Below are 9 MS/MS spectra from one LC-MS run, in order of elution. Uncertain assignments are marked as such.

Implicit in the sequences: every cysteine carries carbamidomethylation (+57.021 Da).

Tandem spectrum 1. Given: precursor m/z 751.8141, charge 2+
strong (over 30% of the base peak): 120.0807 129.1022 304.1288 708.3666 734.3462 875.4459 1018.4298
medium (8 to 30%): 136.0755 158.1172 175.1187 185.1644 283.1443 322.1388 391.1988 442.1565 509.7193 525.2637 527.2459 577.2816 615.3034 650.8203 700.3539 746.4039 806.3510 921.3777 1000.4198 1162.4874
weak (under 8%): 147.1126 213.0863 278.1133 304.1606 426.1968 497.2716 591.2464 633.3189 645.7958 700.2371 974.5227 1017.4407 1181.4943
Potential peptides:
* SSFYPDGGDQ(+0.98)ETAK (confidence 90%)
PTMs: deamidation on Q10
Residues whose order the peaks leave open: S1-F3, G7-D9, Q10-A13
Peak annotations: imm. F (120.0807), y1-H2O (129.1022), imm. Y (136.0755), y1 (147.1126), internal-PD (213.0863), b3-H2O (304.1288), b3 (322.1388), internal-PDGGD (442.1565), y10++ (509.7193), y5 (577.2816), y11++ (591.2464), y8 (806.3510), y9 (921.3777), y10-H2O (1000.4198), y10 (1018.4298), y11 (1181.4943)

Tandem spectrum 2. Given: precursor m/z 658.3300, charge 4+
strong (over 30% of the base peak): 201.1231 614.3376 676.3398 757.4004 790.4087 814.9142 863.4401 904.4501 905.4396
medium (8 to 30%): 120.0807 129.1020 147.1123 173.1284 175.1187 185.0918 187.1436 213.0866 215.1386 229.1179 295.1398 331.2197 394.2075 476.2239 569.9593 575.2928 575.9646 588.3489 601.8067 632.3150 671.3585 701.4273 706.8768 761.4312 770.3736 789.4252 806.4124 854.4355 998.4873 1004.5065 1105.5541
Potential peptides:
* FRGDVTLDPDTANPELILSEDRR with an M+1 precursor (confidence 90%)
PTMs: none
Residues whose order the peaks leave open: F1-D4, P14-D21
Peak annotations: imm. F (120.0807), internal-VT-CO (173.1284), y1 (175.1187), internal-DP-CO (185.0918), internal-TL-CO (187.1436), internal-VT (201.1231), internal-DP (213.0866), internal-TL (215.1386), internal-LD (229.1179), y2 (331.2197), b4 (476.2239), b5 (575.2928), y15+++ (575.9646), y10++ (614.3376), y11++ (671.3585), b6 (676.3398), y12++ (706.8768), y13++ (757.4004), a7 (761.4312), b7 (789.4252), y14++ (814.9142), y15-H2O++ (854.4355), y15++ (863.4401), b8 (904.4501)

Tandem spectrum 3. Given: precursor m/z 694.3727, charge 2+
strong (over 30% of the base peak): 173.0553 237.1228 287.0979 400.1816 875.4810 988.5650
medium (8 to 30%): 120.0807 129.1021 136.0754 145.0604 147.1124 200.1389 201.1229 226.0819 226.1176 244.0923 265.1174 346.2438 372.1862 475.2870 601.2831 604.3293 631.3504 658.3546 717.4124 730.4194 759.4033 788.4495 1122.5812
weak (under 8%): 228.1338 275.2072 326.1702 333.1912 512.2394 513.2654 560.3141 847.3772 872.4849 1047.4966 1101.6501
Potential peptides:
* (+43.01)-ENLISALEEAKK (confidence 99%)
PTMs: carbamylation on the N-terminus
Residues whose order the peaks leave open: none
Peak annotations: y1-H2O (129.1021), a1 (145.0604), y1 (147.1124), b1 (173.0553), internal-AK (200.1389), internal-IS (201.1229), internal-NL (228.1338), y2 (275.2072), b2 (287.0979), y3 (346.2438), a3 (372.1862), b3 (400.1816), y4 (475.2870), b4 (513.2654), y5 (604.3293), y6 (717.4124), y7 (788.4495), y8 (875.4810), y9 (988.5650), y10 (1101.6501)

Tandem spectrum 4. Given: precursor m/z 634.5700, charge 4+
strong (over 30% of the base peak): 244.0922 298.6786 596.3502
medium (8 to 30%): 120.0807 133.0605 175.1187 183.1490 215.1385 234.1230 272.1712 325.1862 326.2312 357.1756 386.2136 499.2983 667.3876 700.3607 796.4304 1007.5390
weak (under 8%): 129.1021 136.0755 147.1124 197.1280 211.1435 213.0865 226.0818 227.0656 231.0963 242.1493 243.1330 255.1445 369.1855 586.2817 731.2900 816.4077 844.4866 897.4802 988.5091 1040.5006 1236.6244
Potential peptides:
* DQLQTFSEEHPVLLTEAPLNPR with an M+1 precursor (confidence 45%)
* DQLQ(+0.98)TFSEEHPVLLTEAPLNPR (confidence 45%)
The extra dalton could be deamidation or an isotope peak.
Peak annotations (top candidate): imm. F (120.0807), y1 (175.1187), internal-PL-CO (183.1490), internal-PV (197.1280), internal-PL (211.1435), internal-TE-H2O (213.0865), internal-LT (215.1385), b2-H2O (226.0818), b2-NH3 (227.0656), internal-TE (231.0963), internal-QL (242.1493), b2 (244.0922), y2-NH3 (255.1445), y2 (272.1712), y5++ (298.6786), internal-PLN (325.1862), b3 (357.1756), y3-NH3 (369.1855), y3 (386.2136), y4 (499.2983), b5 (586.2817), y5 (596.3502), y6 (667.3876), y7 (796.4304), y8 (897.4802)

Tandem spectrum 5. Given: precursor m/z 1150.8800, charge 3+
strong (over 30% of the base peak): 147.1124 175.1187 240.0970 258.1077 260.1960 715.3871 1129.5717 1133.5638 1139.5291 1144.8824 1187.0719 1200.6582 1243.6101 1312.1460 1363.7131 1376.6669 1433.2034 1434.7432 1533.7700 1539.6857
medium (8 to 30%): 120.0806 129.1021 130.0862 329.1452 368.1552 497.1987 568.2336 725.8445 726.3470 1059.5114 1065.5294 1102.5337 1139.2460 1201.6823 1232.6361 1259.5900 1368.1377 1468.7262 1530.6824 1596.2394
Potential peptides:
* EQQEAIEHIDEVQN(+0.98)EIDRLNEQASEEILK (confidence 45%)
* EQQEAIEHIDEVQ(+0.98)NEIDRLNEQASEEILK (confidence 25%)
* EQQEAIEHIDEVQNEIDRLN(+0.98)EQASEEILK (confidence 10%)
* EQQEAIEHIDEVQNEIDRLNEQ(+0.98)ASEEILK (confidence 5%)
The doubt is over which residue is modified.
Peak annotations (top candidate): y1-H2O (129.1021), y1-NH3 (130.0862), y1 (147.1124), b2-H2O (240.0970), b2 (258.1077), y2 (260.1960), internal-QEA (329.1452), b3-H2O (368.1552), b4-H2O (497.1987), b5-H2O (568.2336), y12++ (715.3871), y19++ (1129.5717), precursor-H2O+++ (1144.8824), y20++ (1187.0719), y21++ (1243.6101), y22++ (1312.1460), y23-NH3++ (1368.1377), y23++ (1376.6669), y24++ (1433.2034), y25++ (1468.7262), b26-H2O++ (1530.6824), b26++ (1539.6857), b27++ (1596.2394)

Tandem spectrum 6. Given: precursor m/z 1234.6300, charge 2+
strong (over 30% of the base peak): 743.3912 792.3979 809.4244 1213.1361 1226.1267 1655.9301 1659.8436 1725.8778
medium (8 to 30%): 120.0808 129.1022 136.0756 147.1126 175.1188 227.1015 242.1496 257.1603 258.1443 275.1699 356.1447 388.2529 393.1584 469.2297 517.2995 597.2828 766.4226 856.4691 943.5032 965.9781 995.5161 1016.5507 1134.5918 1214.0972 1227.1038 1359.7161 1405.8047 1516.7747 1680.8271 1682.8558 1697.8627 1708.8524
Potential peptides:
* (+43.01)-RLGPGGLDPVEVYESLPEELQK (confidence 90%)
PTMs: carbamylation on the N-terminus
Residues whose order the peaks leave open: R1-D8, P9-E11, V12-E14, P17-E18
Peak annotations: y1-H2O (129.1022), imm. Y (136.0756), y1 (147.1126), internal-PE (227.1015), internal-LQ (242.1496), y2-H2O (257.1603), y2-NH3 (258.1443), y2 (275.1699), internal-PEE (356.1447), y3 (388.2529), internal-LPEE (469.2297), y4 (517.2995), internal-PEELQ (597.2828), y6 (743.3912), b8-NH3 (792.3979), b8 (809.4244), y7 (856.4691), y8 (943.5032), b11 (1134.5918), precursor-NH3++ (1226.1267), y14 (1659.8436), b16-NH3 (1708.8524), b16 (1725.8778)

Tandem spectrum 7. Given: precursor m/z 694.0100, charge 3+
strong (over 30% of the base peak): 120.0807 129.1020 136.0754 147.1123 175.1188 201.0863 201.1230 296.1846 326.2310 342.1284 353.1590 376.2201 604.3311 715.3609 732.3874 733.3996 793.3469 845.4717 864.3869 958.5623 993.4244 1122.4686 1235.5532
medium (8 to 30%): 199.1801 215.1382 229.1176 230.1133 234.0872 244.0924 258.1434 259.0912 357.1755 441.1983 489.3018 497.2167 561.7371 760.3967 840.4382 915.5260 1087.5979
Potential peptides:
* (+42.01)-FYPEDVAEELIQDITQK (confidence 90%)
PTMs: acetylation on the N-terminus
Residues whose order the peaks leave open: F1-V6, T15-Q16
Peak annotations: imm. F (120.0807), y1-H2O (129.1020), imm. Y (136.0754), y1 (147.1123), internal-AE (201.0863), internal-DI-CO (201.1230), internal-IT (215.1382), internal-DI (229.1176), internal-TQ (230.1133), internal-QD (244.0924), y2-NH3 (258.1434), internal-EE (259.0912), internal-PED (342.1284), internal-IQD (357.1755), y3 (376.2201), internal-PEDV (441.1983), y4 (489.3018), y5 (604.3311), y6-NH3 (715.3609), y6 (732.3874), b6 (793.3469), y7 (845.4717), b7 (864.3869), y8 (958.5623), b8 (993.4244), y9 (1087.5979), b9 (1122.4686), b10 (1235.5532)

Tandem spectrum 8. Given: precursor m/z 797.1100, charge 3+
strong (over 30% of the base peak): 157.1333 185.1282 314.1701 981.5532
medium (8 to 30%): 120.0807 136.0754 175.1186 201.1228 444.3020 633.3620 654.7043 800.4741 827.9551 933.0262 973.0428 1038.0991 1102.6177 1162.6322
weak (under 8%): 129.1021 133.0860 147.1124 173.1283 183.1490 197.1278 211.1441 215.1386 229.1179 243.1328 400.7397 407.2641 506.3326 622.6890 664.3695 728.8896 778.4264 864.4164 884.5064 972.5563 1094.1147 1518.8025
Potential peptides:
* ALELPPLVVEGIELDQLDLRR with an M+1 precursor (confidence 90%)
PTMs: none
Residues whose order the peaks leave open: A1-L2, G11-D15, Q16-D18, L19-R20
Peak annotations: a2 (157.1333), y1 (175.1186), internal-LP-CO (183.1490), b2 (185.1282), internal-VE-CO (201.1228), internal-LP (211.1441), internal-LE-CO (215.1386), internal-VE (229.1179), internal-LE (243.1328), b3 (314.1701), y6++ (400.7397), internal-PPLV (407.2641), y3 (444.3020), internal-PPLVV (506.3326), y11++ (664.3695), y12++ (728.8896), y13++ (778.4264), y6 (800.4741), y14++ (827.9551), y15++ (884.5064), y16++ (933.0262), y17-H2O++ (972.5563), y17-NH3++ (973.0428), y17++ (981.5532), y18++ (1038.0991), y19++ (1102.6177)

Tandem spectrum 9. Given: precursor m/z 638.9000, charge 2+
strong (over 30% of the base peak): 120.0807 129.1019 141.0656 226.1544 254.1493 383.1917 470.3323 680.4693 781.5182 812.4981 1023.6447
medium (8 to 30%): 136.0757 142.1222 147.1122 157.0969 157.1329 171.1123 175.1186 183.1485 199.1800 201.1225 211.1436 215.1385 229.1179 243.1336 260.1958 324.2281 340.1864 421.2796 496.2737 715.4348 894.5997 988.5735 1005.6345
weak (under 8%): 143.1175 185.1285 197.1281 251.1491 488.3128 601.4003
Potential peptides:
* (+43.01)-PIELTPLPLLK (confidence 90%)
PTMs: carbamylation on the N-terminus
Residues whose order the peaks leave open: P6-L7, P8-L9
Peak annotations: y1-H2O (129.1019), b1 (141.0656), y1 (147.1122), internal-PL-CO (183.1485), internal-LT-H2O (197.1281), internal-PL (211.1436), internal-LT (215.1385), a2 (226.1544), internal-IE (243.1336), b2 (254.1493), y2 (260.1958), internal-LPL (324.2281), b3 (383.1917), internal-PLPL (421.2796), y4 (470.3323), b4 (496.2737), y6 (680.4693), y7 (781.5182), y8 (894.5997), y9-H2O (1005.6345), y9 (1023.6447)

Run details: Organism of origin: Homo sapiens. Sample conditions: run type: fraction series; strain: HEK293; material: cells; dose: 250 µg peptide; fraction: 02. Enzyme: trypsin. The peptide ions were fragmented by HCD.